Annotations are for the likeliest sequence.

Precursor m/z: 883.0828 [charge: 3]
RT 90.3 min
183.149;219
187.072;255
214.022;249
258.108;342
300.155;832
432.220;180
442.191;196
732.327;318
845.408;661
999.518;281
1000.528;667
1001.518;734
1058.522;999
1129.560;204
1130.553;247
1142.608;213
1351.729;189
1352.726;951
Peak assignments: 432.220 (y3) | 732.327 (y6) | 845.408 (y7) | 1058.522 (y10) | 1129.560 (y11) | 187.072 (b2) | 258.108 (b3) | 442.191 (b5-H2O) | 300.155 (TTP internal)
ID: DAATTPGSYGVYTYAAGGVINADQER
Conf.: good, 90%
Modifications: none | Monoisotopic mass: 2646.2198 Da | Mass error: +2.6 ppm | Source protein: Htaa domain-containing protein (F6W70_11720, A0AAD3X0I5) | Position in protein: 599-624 | Measured neutral mass: 2646.227 Da | Order not fixed by the main ion series: D1-A2, T4-A15, G17-V19, N21-D23, Q24-R26

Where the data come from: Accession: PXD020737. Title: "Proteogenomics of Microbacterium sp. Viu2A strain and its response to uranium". The sample was prepared from Microbacterium sp. Sample details: strain: Viu2A. The peptides result from digestion with trypsin. The instrument used was Q Exactive HF.